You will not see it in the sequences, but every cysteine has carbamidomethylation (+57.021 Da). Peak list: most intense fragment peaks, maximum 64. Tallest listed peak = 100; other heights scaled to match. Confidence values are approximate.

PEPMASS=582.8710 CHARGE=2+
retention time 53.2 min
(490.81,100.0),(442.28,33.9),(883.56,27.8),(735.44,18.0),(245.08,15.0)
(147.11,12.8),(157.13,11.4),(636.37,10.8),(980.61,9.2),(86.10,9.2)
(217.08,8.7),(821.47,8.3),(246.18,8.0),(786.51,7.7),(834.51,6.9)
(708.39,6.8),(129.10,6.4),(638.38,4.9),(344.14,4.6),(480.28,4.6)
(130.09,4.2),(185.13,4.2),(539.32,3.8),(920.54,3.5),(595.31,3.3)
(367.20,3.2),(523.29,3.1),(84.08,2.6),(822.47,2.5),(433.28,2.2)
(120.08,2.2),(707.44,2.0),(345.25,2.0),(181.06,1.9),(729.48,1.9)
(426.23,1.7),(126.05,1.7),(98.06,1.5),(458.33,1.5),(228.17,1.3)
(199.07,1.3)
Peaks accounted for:
y1: 147.11
y2: 246.18
y3: 345.25
y4: 458.33
y7: 729.48
y8: 786.51
y9: 883.56
y9++: 442.28
y10: 980.61
y10++: 490.81
b2: 185.13
b6: 523.29
y1-H2O: 129.10
y1-NH3: 130.09
y2-H2O: 228.17
y9-H2O++: 433.28
a2: 157.13
internal PGSAL: 426.23
internal PGSALL: 539.32
immonium K-NH3: 84.08
immonium L/I: 86.10
Call: ALPPGSALLVVK, 99%
Modified residues: none; Theoretical neutral mass: 1163.7278 Da; Precursor mass error: -0.3 ppm; Matched intensity: 70%; Protein: FHA domain-containing protein (RAM_25405, A0A9R0UA78); Protein's organism: Amycolatopsis mediterranei; Observed mass: 1163.727 Da; Residues the ladder does not order: A1-L2, A7-L8

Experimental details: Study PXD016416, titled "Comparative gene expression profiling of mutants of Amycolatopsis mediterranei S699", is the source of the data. Source organism: Amycolatopsis mediterranei S699. Sample details: material: cells. Digestion of the proteins employed trypsin. Mass spectrometer: Q Exactive.